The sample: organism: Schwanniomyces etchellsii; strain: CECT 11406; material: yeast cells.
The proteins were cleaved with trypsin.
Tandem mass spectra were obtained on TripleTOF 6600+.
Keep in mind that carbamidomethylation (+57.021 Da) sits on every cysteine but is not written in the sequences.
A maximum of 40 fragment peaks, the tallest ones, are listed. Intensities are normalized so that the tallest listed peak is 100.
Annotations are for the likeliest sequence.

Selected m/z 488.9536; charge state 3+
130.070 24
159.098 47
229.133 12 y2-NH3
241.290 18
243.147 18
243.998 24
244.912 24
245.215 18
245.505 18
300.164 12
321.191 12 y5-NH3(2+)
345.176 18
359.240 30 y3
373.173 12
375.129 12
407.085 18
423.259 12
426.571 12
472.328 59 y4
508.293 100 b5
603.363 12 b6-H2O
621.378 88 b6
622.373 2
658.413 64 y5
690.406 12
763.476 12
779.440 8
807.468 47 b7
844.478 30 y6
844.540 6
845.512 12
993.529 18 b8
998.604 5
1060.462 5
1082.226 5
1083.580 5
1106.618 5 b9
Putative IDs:
1. HSIGLIWWLLAR - 0.90
PTMs: none; Molecular formula: C72H109N19O14; Calculated monoisotopic mass: 1463.8401 Da; Error: -0.8 ppm; Share of listed intensity explained: 57%; Cleavages seen: 5 of 11; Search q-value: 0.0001; Measured neutral mass: 1463.839 Da